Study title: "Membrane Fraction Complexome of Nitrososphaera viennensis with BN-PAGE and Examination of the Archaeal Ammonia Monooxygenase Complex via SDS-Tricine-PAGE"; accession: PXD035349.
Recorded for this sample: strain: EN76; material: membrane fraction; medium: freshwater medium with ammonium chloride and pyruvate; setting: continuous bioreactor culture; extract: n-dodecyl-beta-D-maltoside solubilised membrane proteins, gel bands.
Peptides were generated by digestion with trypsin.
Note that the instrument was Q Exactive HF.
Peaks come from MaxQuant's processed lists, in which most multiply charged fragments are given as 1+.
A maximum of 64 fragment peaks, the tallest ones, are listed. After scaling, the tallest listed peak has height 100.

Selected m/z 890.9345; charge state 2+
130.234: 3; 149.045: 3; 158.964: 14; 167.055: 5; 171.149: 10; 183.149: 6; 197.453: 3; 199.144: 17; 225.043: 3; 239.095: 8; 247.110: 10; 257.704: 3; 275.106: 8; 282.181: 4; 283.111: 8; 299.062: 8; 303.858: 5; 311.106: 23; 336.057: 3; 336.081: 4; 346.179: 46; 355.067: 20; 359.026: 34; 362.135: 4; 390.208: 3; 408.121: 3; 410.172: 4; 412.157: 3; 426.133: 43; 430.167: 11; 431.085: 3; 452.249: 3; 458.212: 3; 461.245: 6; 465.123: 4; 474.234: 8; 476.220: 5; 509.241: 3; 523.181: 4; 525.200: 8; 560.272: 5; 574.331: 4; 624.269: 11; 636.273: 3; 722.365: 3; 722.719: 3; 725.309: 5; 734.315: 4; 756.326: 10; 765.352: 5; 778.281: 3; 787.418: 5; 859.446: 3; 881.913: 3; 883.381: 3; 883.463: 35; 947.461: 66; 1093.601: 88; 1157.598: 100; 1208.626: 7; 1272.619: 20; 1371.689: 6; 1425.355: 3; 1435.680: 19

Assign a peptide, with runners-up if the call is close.
VVM[Oxidation]YDPLPEM[Oxidation]LANTR
Match confidence: 99%

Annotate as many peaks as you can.
1157.598: y10 | 1093.601: y10-64 | 947.461: y8 | 346.179: b3 | 426.133: internal-M[Oxidation]YD | 883.463: y8-64 | 311.106: internal-M[Oxidation]Y | 1272.619: y11 | 1435.680: y12 | 199.144: b2 | 624.269: b5 | 247.110: internal-VM[Oxidation] | 171.149: a2 | 525.200: internal-VM[Oxidation]YD | 474.234: y8(2+) | 283.111: internal-M[Oxidation]Y-28 | 1208.626: y11-64 | 461.245: y4 | 1371.689: y12-64 | 560.272: b5-64 | 410.172: internal-VM[Oxidation]Y | 574.331: y5 | 282.181: b3-64 | 509.241: b4 | 390.208: y3

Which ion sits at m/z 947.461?
It is y8 at m/z 947.461: the last 8 residues (PEMLANTR), charge 1+.

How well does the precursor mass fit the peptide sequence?
Theoretical m/z = 890.9340, thus error = +0.5 ppm.

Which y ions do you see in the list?
y3, y4, y5, y8, y10, y11 and y12.

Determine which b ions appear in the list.
b2, b3, b4 and b5.